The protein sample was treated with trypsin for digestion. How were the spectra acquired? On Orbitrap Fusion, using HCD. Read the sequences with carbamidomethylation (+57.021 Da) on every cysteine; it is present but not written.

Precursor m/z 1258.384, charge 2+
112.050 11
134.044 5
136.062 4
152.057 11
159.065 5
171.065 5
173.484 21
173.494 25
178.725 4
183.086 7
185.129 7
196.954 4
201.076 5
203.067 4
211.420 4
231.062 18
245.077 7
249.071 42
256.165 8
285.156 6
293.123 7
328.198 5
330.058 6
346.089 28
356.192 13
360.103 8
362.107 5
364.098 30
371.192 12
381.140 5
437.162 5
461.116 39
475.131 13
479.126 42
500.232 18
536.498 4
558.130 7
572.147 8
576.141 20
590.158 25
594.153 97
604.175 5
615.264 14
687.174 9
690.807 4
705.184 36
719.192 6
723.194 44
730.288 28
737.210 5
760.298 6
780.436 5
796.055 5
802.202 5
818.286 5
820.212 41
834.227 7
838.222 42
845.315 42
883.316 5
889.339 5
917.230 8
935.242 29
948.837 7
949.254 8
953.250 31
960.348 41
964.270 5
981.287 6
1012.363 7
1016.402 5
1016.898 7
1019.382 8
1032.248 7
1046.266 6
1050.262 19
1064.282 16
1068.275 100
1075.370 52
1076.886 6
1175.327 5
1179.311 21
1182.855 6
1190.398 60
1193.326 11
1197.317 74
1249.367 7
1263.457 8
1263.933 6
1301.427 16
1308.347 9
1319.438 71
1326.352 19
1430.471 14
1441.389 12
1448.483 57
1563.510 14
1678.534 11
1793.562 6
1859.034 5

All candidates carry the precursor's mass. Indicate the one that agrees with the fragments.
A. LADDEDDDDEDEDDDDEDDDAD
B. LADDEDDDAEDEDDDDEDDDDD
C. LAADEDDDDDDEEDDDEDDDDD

C, that is, LAADEDDDDDDEEDDDEDDDDD.

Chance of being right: 99%
Fragment assignments:
1068.275: y9
594.153: y5
1197.317: y10
1319.438: b12
1190.398: b11
1448.483: b13
1075.370: b10
723.194: y6
838.222: y7
479.126: y4
845.315: b8
249.071: y2
820.212: y7-18
960.348: b9
461.116: y4-18
705.184: y6-18
953.250: y8
364.098: y3
935.242: y8-18
346.089: y3-18
730.288: b7
1179.311: y10-18
576.141: y5-18
1050.262: y9-18
1326.352: y11
231.062: y2-18
500.232: b5
1301.427: b12-18
1430.471: b13-18
1563.510: b14
615.264: b6
475.131: int. DEDD
1441.389: y12
371.192: b4
1678.534: b15
1308.347: y11-18
256.165: b3
360.103: int. DED
245.077: int. DE
185.129: b2
1249.367: precursor-18^2+
1793.562: b16
134.044: y1